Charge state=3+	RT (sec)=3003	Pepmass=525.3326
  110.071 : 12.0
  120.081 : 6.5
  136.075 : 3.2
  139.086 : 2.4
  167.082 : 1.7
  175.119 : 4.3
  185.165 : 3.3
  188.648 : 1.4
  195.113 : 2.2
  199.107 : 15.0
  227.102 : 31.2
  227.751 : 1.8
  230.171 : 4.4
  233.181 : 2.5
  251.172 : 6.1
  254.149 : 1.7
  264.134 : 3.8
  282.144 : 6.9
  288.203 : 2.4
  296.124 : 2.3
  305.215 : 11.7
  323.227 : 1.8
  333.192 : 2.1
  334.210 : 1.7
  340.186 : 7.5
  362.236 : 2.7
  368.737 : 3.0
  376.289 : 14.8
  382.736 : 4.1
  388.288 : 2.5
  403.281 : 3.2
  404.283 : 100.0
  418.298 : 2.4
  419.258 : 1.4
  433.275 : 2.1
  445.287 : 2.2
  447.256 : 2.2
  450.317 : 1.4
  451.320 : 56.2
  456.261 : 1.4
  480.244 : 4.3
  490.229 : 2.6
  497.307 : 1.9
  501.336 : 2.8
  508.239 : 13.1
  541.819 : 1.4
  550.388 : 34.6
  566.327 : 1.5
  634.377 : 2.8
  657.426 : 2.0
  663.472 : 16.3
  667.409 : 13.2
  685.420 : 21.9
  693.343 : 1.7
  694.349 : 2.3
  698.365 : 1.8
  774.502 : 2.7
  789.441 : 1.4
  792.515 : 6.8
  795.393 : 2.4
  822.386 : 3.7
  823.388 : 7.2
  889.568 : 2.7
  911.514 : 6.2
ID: (tmtpro)-VPPSPELVK(tmtpro) (99%)
Formula: C61[13C]14H126N12[15N]4O19 | Monoisotopic mass: 1572.9736 Da | Error: +1.5 ppm | Protein match: Symplekin (SYMPK, Q92797) | Taxon: Homo sapiens | Order not fixed by the main ion series: P3-S4
Peak labels:
ion	m/z
internal PP	195.113
internal PE-28	199.107
internal PE	227.102
internal PPS-18	264.134
internal PPS	282.144
intact tag	305.215
internal PEL	340.186
a1	376.289
b1	404.283
y5^2	445.287
y1	451.320
b2	501.336
internal PPSPE	508.239
y2	550.388
a4	657.426
y3	663.472
b4-18	667.409
b4	685.420
y4-18	774.502
y4	792.515
y5	889.568
b6	911.514

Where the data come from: Organism: Homo sapiens. Sample details: material: cells. Cleaved with trypsin. Method used for fragmentation: HCD.